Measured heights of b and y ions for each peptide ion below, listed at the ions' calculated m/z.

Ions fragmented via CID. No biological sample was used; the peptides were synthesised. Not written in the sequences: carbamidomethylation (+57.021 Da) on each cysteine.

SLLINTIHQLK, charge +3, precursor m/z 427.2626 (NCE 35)
147.113, 11 <y1>; 194.631, 1 <y3²⁺>; 201.123, 205 <b2>; 260.197, 6 <y2>; 263.161, 5 <y4²⁺>; 314.207, 66 <b3>; 319.703, 6 <y5²⁺>; 370.227, 11 <y6²⁺>
388.255, 9 <y3>; 483.790, 296 <y8²⁺>; 510.795, 6 <b9²⁺>; 525.314, 41 <y4>; 540.332, 999 <y9²⁺>; 567.338, 16 <b10²⁺>; 596.874, 5 <y10²⁺>; 638.398, 13 <y5>
642.382, 12 <b6>; 739.446, 8 <y6>; 755.466, 1 <b7>; 853.489, 3 <y7>; 1020.584, 1 <b9>

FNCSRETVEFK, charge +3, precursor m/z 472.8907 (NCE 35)
147.113, 12 <y1>; 261.650, 6 <y4²⁺>; 262.119, 105 <b2>; 294.181, 232 <y2>; 312.174, 9 <y5²⁺>; 333.145, 26 <b5²⁺>; 397.666, 40 <b6²⁺>; 422.149, 38 <b3>
423.224, 49 <y3>; 448.190, 27 <b7²⁺>; 454.745, 58 <y7²⁺>; 497.724, 9 <b8²⁺>; 498.261, 131 <y8²⁺>; 522.292, 58 <y4>; 562.245, 107 <b9²⁺>; 578.277, 999 <y9²⁺>
623.340, 37 <y5>; 635.298, 581 <y10²⁺>; 635.780, 581 <b10²⁺>; 665.282, 6 <b5>; 752.383, 23 <y6>; 794.325, 4 <b6>; 895.373, 8 <b7>; 994.441, 5 <b8>
995.516, 2 <y8>; 1123.484, 2 <b9>

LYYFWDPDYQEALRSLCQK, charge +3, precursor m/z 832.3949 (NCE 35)
277.155, 84 <b2>; 396.213, 10 <y6²⁺>; 440.218, 130 <b3>; 452.755, 1 <y7²⁺>; 488.274, 2 <y8²⁺>; 548.286, 6 <y4>; 552.795, 7 <y9²⁺>; 587.286, 69 <b4>
616.824, 5 <y10²⁺>; 698.356, 17 <y11²⁺>; 773.366, 135 <b5>; 791.419, 5 <y6>; 804.396, 482 <y13²⁺>; 861.909, 530 <y14²⁺>; 888.393, 81 <b6>; 954.949, 999 <y15²⁺>
975.540, 2 <y8>; 985.445, 1 <b7>; 1028.483, 634 <y16²⁺>; 1030.991, 25 <b16²⁺>; 1100.472, 5 <b8>; 1104.583, 3 <y9>; 1111.007, 587 <b17²⁺>; 1263.536, 1 <b9>
1391.594, 2 <b10>; 1607.785, 3 <y13>

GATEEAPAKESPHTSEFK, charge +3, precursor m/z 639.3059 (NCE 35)
212.116, 47 <y3²⁺>; 230.114, 29 <b3>; 294.181, 178 <y2>; 306.155, 2 <y5²⁺>; 359.156, 29 <b4>; 374.685, 82 <y6²⁺>; 423.211, 125 <y7²⁺>; 423.224, 125 <y3>
428.214, 30 <b9²⁺>; 466.727, 157 <y8²⁺>; 488.199, 38 <b5>; 510.256, 89 <y4>; 531.249, 85 <y9²⁺>; 536.251, 29 <b11²⁺>; 559.236, 150 <b6>; 584.778, 83 <b12²⁺>
595.296, 137 <y10²⁺>; 611.304, 286 <y5>; 630.815, 999 <y11²⁺>; 653.307, 39 <b13²⁺>; 656.289, 15 <b7>; 679.341, 846 <y12²⁺>; 703.831, 45 <b14²⁺>; 714.859, 685 <y13²⁺>
727.326, 27 <b8>; 747.347, 57 <b15²⁺>; 748.362, 121 <y6>; 779.381, 605 <y14²⁺>; 811.868, 411 <b16²⁺>; 843.902, 510 <y15²⁺>; 845.415, 264 <y7>; 855.421, 19 <b9>
885.402, 282 <b17²⁺>; 894.426, 531 <y16²⁺>; 932.447, 45 <y8>; 984.463, 85 <b10>; 1061.490, 34 <y9>; 1071.495, 60 <b11>; 1168.548, 2 <b12>; 1189.585, 2 <y10>
1260.622, 2 <y11>

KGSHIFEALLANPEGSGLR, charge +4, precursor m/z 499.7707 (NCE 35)
173.116, 3 <y3²⁺>; 175.104, 6 <b5³⁺>; 175.119, 6 <y1>; 186.124, 21 <b2>; 216.632, 1 <y4²⁺>; 245.143, 3 <y5²⁺>; 262.153, 7 <b5²⁺>; 267.141, 1 <b7³⁺>
273.156, 1 <b3>; 288.203, 6 <y2>; 335.687, 8 <b6²⁺>; 345.224, 32 <y3>; 358.190, 576 <y7²⁺>; 366.210, 19 <b10³⁺>; 389.889, 140 <b11³⁺>; 400.208, 12 <b7²⁺>
410.215, 7 <b4>; 415.212, 221 <y8²⁺>; 427.903, 100 <b12³⁺>; 432.257, 32 <y4>; 435.727, 20 <b8²⁺>; 450.730, 21 <y9²⁺>; 460.254, 60 <b13³⁺>; 489.278, 272 <y5>
492.269, 121 <b9²⁺>; 507.272, 2 <y10²⁺>; 522.275, 26 <b15³⁺>; 523.299, 10 <b5>; 548.811, 209 <b10²⁺>; 551.286, 34 <b16³⁺>; 570.293, 17 <b17³⁺>; 584.330, 270 <b11²⁺>
599.333, 5 <y12²⁺>; 604.320, 10 <y17³⁺>; 607.988, 5 <b18³⁺>; 618.321, 61 <y6>; 623.327, 11 <y18³⁺>; 641.351, 999 <b12²⁺>; 663.854, 12 <y13²⁺>; 670.367, 5 <b6>
689.878, 12 <b13²⁺>; 715.373, 145 <y7>; 737.388, 23 <y14²⁺>; 754.399, 7 <b14²⁺>; 782.910, 5 <b15²⁺>; 799.410, 5 <b7>; 829.416, 5 <y8>; 854.936, 6 <b17²⁺>
870.447, 7 <b8>; 900.453, 8 <y9>; 905.976, 1 <y17²⁺>; 911.478, 1 <b18²⁺>; 983.531, 16 <b9>; 1096.615, 1 <b10>; 1167.652, 2 <b11>

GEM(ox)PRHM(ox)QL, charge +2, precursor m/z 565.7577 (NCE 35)
187.071, 30 <b2>; 260.160, 67 <y2>; 294.134, 1 <b5²⁺>; 334.107, 110 <b3>; 362.663, 12 <b6²⁺>; 399.208, 66 <y6²⁺>; 407.196, 276 <y3>; 431.159, 4 <b4>
436.181, 219 <b7²⁺>; 472.726, 999 <y7²⁺>; 500.210, 936 <b8²⁺>; 537.247, 17 <y8²⁺>; 544.255, 112 <y4>; 587.261, 75 <b5>; 700.356, 19 <y5>; 724.320, 351 <b6>
797.409, 557 <y6>; 871.355, 196 <b7>; 944.444, 22 <y7>; 999.414, 1 <b8>

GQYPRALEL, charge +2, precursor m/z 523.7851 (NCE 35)
186.087, 301 <b2>; 261.145, 84 <y2>; 301.187, 1 <y5²⁺>; 337.174, 1 <b6²⁺>; 349.151, 361 <b3>; 374.229, 18 <y3>; 393.716, 35 <b7²⁺>; 431.245, 221 <y7²⁺>
445.266, 11 <y4>; 446.203, 14 <b4>; 458.238, 811 <b8²⁺>; 601.367, 34 <y5>; 602.305, 41 <b5>; 673.342, 33 <b6>; 698.420, 999 <y6>; 786.426, 373 <b7>
861.483, 630 <y7>; 915.468, 281 <b8>